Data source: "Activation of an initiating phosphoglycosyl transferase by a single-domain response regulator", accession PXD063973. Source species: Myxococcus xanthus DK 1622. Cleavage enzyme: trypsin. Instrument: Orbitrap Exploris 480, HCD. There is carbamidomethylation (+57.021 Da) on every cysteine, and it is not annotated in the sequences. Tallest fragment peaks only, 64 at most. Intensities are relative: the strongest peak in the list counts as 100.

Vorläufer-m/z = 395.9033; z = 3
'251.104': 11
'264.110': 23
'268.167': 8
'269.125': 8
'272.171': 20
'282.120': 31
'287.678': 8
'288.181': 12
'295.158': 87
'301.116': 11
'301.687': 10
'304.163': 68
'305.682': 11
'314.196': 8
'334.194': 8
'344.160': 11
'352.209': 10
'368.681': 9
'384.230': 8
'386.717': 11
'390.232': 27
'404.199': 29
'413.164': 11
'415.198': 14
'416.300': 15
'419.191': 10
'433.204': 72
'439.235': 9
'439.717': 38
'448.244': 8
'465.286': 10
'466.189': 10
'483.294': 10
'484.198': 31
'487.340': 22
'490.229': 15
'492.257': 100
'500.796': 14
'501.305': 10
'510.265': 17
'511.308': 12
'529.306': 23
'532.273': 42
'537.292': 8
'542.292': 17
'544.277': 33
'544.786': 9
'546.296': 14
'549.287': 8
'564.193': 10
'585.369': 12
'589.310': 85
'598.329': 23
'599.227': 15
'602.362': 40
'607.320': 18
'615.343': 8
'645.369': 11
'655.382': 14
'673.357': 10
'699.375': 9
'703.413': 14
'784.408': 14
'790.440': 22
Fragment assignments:
y3	416.300
y4	487.340
y5	602.362
y5^2	301.687
y6	703.413
y6^2	352.209
y7	790.440
y9^2	500.796
y10^2	529.306
b5	483.294
b7	699.375
y7-H2O^2	386.717
b5-H2O	465.286
precursor-NH3^3	390.232
Assignment: KGPLSTDALRK
Match confidence: secure, 99%
Modified residues: none; Chemical formula: C51H92N16O16; Error: +0.3 ppm; Species: Myxococcus xanthus; Order taken from the database: P3-L4, L9-K11